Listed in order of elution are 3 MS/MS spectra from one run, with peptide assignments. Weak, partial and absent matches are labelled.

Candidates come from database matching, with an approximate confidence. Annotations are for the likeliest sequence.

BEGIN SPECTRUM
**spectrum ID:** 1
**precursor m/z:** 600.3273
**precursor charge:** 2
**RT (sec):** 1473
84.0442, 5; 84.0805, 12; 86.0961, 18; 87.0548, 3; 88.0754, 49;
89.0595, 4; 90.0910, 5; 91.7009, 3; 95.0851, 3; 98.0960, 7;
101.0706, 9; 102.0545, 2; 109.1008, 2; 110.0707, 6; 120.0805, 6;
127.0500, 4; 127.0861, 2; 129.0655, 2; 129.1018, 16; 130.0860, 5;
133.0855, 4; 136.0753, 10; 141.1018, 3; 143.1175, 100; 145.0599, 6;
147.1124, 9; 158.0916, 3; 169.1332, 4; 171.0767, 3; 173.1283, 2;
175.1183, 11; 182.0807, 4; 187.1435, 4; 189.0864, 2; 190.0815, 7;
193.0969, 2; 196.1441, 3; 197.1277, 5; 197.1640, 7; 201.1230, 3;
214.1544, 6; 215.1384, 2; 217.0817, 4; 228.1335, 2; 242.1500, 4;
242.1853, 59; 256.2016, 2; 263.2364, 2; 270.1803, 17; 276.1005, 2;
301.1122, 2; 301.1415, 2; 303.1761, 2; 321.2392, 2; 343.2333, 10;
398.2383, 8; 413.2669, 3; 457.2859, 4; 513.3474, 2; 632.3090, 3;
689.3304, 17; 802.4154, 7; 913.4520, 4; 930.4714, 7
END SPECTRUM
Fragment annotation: y1 +R = 175.1183; y2 +Q = 303.1761; y6 = 632.3090; y7 +G = 689.3304; y8 +I = 802.4154; y9 +Q = 930.4714; b2 +[Carbamidomethyl]-IV = 270.1803; b3 +Q = 398.2383; y1-NH3 = 158.0916; y9-NH3 = 913.4520; a1 = 143.1175; a2 = 242.1853; int(GS-H2O) = 127.0500; int(GS) = 145.0599; int(QI-CO) = 214.1544; int(VQ) = 228.1335; int(QI) = 242.1500; Imm-Q-NH3 = 84.0442; Imm-L/I = 86.0961; Imm-N = 87.0548; Imm-Q = 101.0706
Possible identities:
* [Carbamidomethyl]-IVQIGGSNAQR (0.70)

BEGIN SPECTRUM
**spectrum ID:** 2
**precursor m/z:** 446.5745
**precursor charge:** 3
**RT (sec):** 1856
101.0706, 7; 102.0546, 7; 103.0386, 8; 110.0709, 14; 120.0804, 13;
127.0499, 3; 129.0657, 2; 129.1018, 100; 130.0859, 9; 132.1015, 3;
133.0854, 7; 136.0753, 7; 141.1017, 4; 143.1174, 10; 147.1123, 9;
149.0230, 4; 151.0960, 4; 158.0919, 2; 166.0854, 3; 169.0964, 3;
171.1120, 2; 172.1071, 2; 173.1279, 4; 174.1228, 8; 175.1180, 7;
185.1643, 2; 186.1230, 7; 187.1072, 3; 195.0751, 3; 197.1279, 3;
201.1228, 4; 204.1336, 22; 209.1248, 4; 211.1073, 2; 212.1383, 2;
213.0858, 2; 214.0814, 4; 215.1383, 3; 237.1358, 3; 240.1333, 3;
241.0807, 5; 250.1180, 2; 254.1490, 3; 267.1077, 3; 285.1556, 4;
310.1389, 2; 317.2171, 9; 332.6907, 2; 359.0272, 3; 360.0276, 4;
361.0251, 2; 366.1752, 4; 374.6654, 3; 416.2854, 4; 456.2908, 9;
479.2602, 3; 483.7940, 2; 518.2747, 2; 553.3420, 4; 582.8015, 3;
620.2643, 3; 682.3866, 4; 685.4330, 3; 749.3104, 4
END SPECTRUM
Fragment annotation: y1 +K = 147.1123; y2 +G = 204.1336; y3 +I = 317.2171; y4 +V = 416.2854; y5 +H = 553.3420; y6 +E = 682.3866; b2 +[Carbamidomethyl]-VQ = 285.1556; y1-NH3 = 130.0859; y2-H2O = 186.1230; y2-NH3 = 187.1072; y6-H2O++ = 332.6907; y9-H2O++ = 518.2747; y10-NH3++ = 582.8015; a1 = 129.1018; int(IG-CO) = 143.1174; int(IG) = 171.1120; int(HV) = 237.1358; int(EH) = 267.1077; int(EHV) = 366.1752; int(IEHV) = 479.2602; Imm-Q = 101.0706; Imm-E = 102.0546; Imm-H = 110.0709
Possible identities:
* [Carbamidomethyl]-VQEEIEHVIGK (0.75)

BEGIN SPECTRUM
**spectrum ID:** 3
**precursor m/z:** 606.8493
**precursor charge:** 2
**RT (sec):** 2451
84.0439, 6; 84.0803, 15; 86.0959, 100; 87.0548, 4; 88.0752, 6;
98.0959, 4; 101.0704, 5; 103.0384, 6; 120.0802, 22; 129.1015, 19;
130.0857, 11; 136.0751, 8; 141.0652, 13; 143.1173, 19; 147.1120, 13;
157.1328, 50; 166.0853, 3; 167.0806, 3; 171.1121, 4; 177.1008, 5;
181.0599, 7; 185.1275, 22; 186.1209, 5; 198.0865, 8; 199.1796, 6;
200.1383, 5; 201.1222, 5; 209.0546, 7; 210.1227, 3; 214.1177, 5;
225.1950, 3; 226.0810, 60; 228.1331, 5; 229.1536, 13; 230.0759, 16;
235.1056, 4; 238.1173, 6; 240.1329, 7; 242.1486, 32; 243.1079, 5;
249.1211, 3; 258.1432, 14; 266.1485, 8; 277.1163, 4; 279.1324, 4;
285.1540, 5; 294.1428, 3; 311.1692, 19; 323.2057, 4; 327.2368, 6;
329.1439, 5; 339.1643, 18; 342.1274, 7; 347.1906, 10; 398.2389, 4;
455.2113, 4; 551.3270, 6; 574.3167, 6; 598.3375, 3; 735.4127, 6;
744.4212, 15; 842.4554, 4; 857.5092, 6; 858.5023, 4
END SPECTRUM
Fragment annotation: y1 +K = 147.1120; y3 +AE = 347.1906; y5 +NI = 574.3167; y7 +GI = 744.4212; y8 +L = 857.5092; b2 +[Carbamidomethyl]-QG = 243.1079; y1-H2O = 129.1015; y1-NH3 = 130.0857; y2-H2O = 258.1432; b2-NH3 = 226.0810; b3-NH3 = 339.1643; b7-H2O = 735.4127; precursor-NH3++ = 598.3375; int(GIN) = 285.1540; int(LGIN) = 398.2389; Imm-E-H2O = 84.0439; Imm-K-NH3 = 84.0803; Imm-L/I = 86.0959; Imm-N = 87.0548; Imm-Q = 101.0704
Possible identities:
* [Carbamidomethyl]-QGLLGINIAEK (0.65)

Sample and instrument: Runs compare knockout and wild-type samples across two acquisition batches. The later batch pairs liver and lung samples from individual knockout and wild-type animals; the earlier batch splits samples into H and L groups. Proteins were subjected to digestion with trypsin. Note that fragmentation was by HCD.